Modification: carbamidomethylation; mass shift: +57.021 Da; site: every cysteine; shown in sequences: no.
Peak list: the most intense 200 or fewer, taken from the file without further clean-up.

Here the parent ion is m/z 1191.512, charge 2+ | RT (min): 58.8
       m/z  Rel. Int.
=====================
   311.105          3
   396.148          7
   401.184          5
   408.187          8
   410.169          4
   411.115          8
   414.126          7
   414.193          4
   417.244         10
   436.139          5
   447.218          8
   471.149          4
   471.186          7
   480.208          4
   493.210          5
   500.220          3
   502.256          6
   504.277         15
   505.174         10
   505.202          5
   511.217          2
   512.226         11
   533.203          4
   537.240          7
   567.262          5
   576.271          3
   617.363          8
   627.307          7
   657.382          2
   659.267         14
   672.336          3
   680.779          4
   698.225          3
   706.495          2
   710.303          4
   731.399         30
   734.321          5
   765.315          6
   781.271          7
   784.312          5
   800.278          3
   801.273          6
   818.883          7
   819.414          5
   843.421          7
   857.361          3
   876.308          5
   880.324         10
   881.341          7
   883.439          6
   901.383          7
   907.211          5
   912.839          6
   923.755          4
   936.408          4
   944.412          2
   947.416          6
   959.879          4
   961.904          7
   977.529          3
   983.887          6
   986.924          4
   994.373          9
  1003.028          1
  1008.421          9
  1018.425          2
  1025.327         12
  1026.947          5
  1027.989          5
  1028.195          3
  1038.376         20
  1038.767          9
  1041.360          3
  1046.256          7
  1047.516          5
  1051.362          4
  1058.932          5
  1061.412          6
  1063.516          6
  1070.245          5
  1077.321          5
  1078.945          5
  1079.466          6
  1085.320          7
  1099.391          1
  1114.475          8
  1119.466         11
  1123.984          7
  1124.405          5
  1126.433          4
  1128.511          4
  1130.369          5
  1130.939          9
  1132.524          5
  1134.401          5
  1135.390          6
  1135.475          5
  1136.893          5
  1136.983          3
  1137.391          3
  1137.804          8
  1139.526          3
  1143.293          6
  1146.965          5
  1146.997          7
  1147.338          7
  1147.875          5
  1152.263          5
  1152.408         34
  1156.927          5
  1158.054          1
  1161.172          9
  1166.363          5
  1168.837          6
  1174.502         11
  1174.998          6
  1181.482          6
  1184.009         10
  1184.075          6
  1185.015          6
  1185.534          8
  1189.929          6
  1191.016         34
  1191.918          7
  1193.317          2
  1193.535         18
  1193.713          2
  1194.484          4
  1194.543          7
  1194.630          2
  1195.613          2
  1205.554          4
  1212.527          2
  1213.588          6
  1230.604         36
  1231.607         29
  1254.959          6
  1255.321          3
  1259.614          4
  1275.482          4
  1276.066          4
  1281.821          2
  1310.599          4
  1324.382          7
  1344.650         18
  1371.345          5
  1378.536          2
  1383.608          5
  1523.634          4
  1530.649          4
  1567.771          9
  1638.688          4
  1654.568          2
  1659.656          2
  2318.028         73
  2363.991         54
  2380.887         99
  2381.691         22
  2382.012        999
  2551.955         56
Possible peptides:
  M[Oxidation]YVTM[Oxidation]CGYNPSWENLSAAQK (0.90)
Modified residues: oxidation on M1 and oxidation on M5 | Molecular formula: C102H152N26O34S3 | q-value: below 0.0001 | Observed mass: 2381.009 Da | Order not fixed by the main ion series: M1-Y2, M5-Y8, P10-E13, A17-K20
Explained peaks:
417.24 → y4
504.28 → y5
617.36 → y6
731.40 → y7
1230.60 → y11
1344.65 → y12
936.41 → y16 2+
986.92 → y17 2+
311.11 → b2
410.17 → b3
511.22 → b4
1038.38 → b8
1152.41 → b9
843.42 → y8-NH3
1213.59 → y11-NH3
493.21 → b4-H2O
800.28 → b6-H2O
1134.40 → b9-H2O
1135.39 → b9-NH3
2382.01 → prec
1231.61 → y11 isotope

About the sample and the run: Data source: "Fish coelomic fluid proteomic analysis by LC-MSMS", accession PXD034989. The protease here was trypsin. Mass spectrometer: timsTOF Pro.